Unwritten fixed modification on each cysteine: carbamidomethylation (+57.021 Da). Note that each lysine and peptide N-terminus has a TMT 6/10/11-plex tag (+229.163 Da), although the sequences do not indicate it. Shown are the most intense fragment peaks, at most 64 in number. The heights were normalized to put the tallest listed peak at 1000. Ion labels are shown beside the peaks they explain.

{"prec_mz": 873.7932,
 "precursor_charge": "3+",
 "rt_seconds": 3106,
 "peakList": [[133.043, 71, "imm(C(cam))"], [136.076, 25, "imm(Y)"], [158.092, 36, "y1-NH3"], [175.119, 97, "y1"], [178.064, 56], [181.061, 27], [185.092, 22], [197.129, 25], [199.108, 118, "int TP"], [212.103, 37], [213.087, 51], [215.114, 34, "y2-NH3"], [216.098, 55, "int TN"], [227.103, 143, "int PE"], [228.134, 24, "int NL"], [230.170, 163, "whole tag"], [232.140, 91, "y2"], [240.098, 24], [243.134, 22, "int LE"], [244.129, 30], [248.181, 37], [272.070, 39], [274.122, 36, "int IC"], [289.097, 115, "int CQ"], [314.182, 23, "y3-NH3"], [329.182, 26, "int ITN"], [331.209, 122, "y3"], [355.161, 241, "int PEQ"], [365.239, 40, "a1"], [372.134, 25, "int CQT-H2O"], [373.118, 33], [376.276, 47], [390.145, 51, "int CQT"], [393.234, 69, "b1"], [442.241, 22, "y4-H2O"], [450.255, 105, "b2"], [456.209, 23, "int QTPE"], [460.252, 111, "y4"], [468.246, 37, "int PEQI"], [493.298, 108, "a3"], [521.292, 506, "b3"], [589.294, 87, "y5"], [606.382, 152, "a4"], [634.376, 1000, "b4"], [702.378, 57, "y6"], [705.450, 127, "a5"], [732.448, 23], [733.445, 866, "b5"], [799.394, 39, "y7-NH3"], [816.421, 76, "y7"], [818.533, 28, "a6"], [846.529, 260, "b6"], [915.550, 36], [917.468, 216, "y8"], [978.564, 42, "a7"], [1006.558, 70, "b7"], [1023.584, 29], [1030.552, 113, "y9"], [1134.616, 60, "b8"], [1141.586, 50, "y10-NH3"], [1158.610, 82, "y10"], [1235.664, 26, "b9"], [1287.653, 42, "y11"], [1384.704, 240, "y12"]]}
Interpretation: YGALVICQTPEQITNLEEVGR (confidence 0.99)
Mods: only the fixed ones
Mass error: +0.0 ppm
Taxon: Rattus norvegicus
Precursor neutral mass: 2618.358 Da

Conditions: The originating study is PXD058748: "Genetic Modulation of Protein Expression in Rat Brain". Sample source (organism): Rattus norvegicus. Sample details: material: whole brain. Digest: trypsin. Acquisition: HCD on Orbitrap Fusion.